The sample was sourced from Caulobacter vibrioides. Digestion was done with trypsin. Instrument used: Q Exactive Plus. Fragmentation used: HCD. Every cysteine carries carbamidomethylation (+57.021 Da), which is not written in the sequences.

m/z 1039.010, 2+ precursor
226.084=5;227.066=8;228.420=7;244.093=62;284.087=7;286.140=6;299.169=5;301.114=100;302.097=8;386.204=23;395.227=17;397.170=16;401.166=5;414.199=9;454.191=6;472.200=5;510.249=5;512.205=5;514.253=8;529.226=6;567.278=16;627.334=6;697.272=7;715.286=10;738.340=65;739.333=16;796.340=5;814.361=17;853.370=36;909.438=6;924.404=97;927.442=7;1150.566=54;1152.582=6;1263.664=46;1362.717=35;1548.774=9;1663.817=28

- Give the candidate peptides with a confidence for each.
  DQGIDGEVLLIADGNGDFTK
Estimated confidence: 99%
Other contenders: none in contention

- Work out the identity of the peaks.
  395.227,y3
510.249,y4
567.278,y5
738.340,y7
853.370,y8
924.404,y9
1150.566,y11
1263.664,y12
1362.717,y13
1548.774,y15
1663.817,y16
244.093,b2
301.114,b3
414.199,b4
529.226,b5
715.286,b7
814.361,b8
927.442,b9
226.084,b2-H2O
227.066,b2-NH3
284.087,b3-NH3
397.170,b4-NH3
512.205,b5-NH3
697.272,b7-H2O
796.340,b8-H2O
909.438,b9-H2O
386.204,a4
286.140,internal GID
299.169,internal QGI
302.097,internal DGE
401.166,internal DGEV

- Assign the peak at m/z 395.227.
  The peak at m/z 395.227 belongs to y3, i.e. the last 3 residues (FTK), charge 1+.

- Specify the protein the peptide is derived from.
  Glutathione-dependent peroxiredoxin (CCNA_03505, A0A0H3CD91), residues 89 to 108.

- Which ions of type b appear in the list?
  b2, b3, b4, b5, b7, b8 and b9.

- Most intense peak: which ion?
  The peak at m/z 301.114 is the ion b3, which here means the first 3 residues (DQG), charge 1+.